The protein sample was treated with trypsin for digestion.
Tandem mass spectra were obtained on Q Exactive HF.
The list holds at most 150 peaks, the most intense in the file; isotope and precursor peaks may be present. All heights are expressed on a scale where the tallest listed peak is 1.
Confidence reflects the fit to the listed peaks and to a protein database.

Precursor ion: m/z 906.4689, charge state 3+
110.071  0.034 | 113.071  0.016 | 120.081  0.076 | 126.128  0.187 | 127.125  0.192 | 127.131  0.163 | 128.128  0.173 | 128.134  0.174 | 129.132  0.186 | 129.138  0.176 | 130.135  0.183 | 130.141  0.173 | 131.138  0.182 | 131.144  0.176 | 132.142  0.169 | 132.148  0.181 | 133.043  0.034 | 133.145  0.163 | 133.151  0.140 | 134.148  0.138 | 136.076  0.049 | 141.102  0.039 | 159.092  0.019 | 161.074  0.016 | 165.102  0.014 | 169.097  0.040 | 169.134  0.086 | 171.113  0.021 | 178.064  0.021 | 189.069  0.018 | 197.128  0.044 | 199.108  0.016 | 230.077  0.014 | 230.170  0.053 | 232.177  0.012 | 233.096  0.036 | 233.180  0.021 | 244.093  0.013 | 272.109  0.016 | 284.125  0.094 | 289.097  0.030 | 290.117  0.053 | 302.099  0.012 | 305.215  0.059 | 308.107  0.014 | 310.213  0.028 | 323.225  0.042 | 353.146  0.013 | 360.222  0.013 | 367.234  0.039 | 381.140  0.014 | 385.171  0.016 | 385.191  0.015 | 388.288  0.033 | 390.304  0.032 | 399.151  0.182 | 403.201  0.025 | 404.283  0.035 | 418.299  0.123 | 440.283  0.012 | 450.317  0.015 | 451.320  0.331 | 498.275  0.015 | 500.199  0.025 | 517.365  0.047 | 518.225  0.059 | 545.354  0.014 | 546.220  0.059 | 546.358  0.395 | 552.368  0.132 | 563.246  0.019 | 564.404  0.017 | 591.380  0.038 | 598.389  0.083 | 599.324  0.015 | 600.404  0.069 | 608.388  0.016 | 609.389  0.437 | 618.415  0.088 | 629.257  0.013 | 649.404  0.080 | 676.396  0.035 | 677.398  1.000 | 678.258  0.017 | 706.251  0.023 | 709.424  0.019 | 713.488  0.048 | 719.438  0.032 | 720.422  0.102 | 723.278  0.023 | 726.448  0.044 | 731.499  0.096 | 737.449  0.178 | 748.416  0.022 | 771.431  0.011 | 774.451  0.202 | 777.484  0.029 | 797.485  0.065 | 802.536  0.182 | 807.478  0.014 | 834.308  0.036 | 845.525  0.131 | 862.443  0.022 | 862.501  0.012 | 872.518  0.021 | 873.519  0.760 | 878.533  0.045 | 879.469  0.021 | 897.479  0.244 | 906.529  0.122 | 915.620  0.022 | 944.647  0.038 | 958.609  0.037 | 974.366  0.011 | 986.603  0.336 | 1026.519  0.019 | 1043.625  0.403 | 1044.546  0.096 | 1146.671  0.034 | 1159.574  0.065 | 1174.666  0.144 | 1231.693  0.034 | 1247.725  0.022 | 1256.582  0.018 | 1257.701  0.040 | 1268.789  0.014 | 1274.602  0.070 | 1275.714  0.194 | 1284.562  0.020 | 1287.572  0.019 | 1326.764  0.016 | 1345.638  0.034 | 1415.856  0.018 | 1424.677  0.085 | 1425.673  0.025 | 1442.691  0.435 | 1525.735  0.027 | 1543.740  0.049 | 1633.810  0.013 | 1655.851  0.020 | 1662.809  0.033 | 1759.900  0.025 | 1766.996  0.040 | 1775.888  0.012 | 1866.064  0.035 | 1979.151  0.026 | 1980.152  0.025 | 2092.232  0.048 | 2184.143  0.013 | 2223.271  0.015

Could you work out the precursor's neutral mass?
2716.385 Da, where the mass equals 3 times (m/z − 1.00728).

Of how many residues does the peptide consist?
A total of 19 residues.

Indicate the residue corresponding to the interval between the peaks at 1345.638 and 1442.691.
The gap is 97.053, which matches proline (P), residue mass 97.053.

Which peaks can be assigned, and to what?
451.320 is y1 | 552.368 is y2 | 609.389 is y3 | 737.449 is y4 | 897.479 is y5 | 1044.546 is y6 | 1159.574 is y7 | 1274.602 is y8 | 1345.638 is y9 | 1442.691 is y10 | 1543.740 is y11 | 418.299 is b1 | 546.358 is b2 | 677.398 is b3 | 774.451 is b4 | 873.519 is b5 | 986.603 is b6 | 1043.625 is b7 | 1174.666 is b8 | 1275.714 is b9 | 591.380 is y3-H2O | 719.438 is y4-H2O | 720.422 is y4-NH3 | 360.222 is y4-H2O++ | 879.469 is y5-H2O | 1256.582 is y8-H2O | 1424.677 is y10-H2O | 1525.735 is y11-H2O | 1257.701 is b9-H2O | 1655.851 is b13-H2O | 390.304 is a1 | 649.404 is a3 | 845.525 is a5 | 958.609 is a6 | 1146.671 is a8 | 1247.725 is a9 | 141.102 is internal PA-CO | 161.074 is internal GM-CO | 169.097 is internal PA | 169.134 is internal PV-CO | 171.113 is internal LG | 189.069 is internal GM | 197.128 is internal PV | 199.108 is internal TP | 233.096 is internal MT | 284.125 is internal PAD | 289.097 is internal C[Carbamidomethyl]Q | 290.117 is internal GMT | 302.099 is internal ADD | 308.107 is internal FC[Carbamidomethyl] | 310.213 is internal PVL | 367.234 is internal PVLG | 385.171 is internal TPAD | 399.151 is internal PADD | 403.201 is internal LGMT | 498.275 is internal PVLGM | 546.220 is internal PADDF | 599.324 is internal PVLGMT | 706.251 is internal PADDFC[Carbamidomethyl] | 120.081 is imm(F) | 133.043 is imm(C(cam)) | 305.215 is cleaved tag | 126.128 is reporter | 127.125 is reporter | 127.131 is reporter | 128.128 is reporter | 128.134 is reporter | 129.132 is reporter | 129.138 is reporter | 130.135 is reporter | 130.141 is reporter | 131.138 is reporter | 131.144 is reporter | 132.142 is reporter | 132.148 is reporter | 133.145 is reporter | 133.151 is reporter | 134.148 is reporter | 1425.673 is y10-H2O iso1

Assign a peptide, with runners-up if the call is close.
[TMTpro]-LQMPVLGMTPADDFC[Carbamidomethyl]QGTK[TMTpro]
Estimated probability: 99%
Not ruled out: n/a

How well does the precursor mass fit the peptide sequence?
Calculated m/z: 906.4701; error: -1.3 ppm.

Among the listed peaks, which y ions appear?
y1, y2, y3, y4, y5, y6, y7, y8, y9, y10 and y11.